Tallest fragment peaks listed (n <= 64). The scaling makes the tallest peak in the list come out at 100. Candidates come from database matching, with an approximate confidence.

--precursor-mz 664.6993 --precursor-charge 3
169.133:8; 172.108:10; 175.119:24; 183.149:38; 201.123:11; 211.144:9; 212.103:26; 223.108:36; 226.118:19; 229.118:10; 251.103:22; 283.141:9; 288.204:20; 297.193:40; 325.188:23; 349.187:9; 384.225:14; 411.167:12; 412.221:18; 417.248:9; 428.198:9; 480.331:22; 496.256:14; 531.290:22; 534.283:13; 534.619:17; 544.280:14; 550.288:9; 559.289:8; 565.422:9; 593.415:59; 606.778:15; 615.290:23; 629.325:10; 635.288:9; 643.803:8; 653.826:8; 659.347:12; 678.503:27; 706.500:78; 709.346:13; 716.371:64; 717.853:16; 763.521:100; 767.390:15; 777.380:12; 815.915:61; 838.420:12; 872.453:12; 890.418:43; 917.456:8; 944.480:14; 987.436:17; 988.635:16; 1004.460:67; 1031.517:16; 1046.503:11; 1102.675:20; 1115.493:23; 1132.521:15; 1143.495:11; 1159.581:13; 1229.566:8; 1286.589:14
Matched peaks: 175.119 -> y1, 288.204 -> y2, 417.248 -> y3, 531.290 -> y4, 659.347 -> y5, 716.371 -> y6, 890.418 -> y7, 1004.460 -> y8, 1132.521 -> y9, 1229.566 -> y10, 615.290 -> y10^2+, 1286.589 -> y11, 643.803 -> y11^2+, 480.331 -> b4, 593.415 -> b5, 706.500 -> b6, 763.521 -> b7, 988.635 -> b9, 1102.675 -> b10, 987.436 -> y8-NH3, 1115.493 -> y9-NH3, 606.778 -> y10-NH3^2+, 635.288 -> y11-NH3^2+, 565.422 -> a5, 678.503 -> a6, 183.149 -> int. PI-CO, 211.144 -> int. PI, 226.118 -> int. PQ, 283.141 -> int. GPQ
Likeliest peptide: RPIILIGPQNC[Propionamide]GQNELR
Conf.: probable
Mods: propionamide on C11; Molecular formula: C85H146N28O25S; Precursor error: +1.3 ppm; Explained intensity: 59%; Bond coverage: 13 of 16; Protein's organism: Homo sapiens; Measured neutral mass: 1991.076 Da; Residues whose order the peaks leave open: R1-I4

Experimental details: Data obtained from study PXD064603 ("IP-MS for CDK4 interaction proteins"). Organism of origin: Homo sapiens. Flag immunoprecipitation-mass spectrometry was used to find proteins that interact with CDK4, seeking deubiquitinases that control CDK4 stability. HEK-293T cells were transfected with Flag-tagged CDK4 or an empty Flag vector and the anti-Flag pull-downs were compared. Sample details: strain: HEK-293T; material: cells; genotype: Flag-CDK4 overexpression; treatment: anti-Flag immunoprecipitation; time: 48 h after transfection; extract: Flag M2-agarose pull-down, SDS-PAGE. The proteins underwent trypsin digestion. MS instrument: Orbitrap Fusion Lumos | fragmentation: HCD.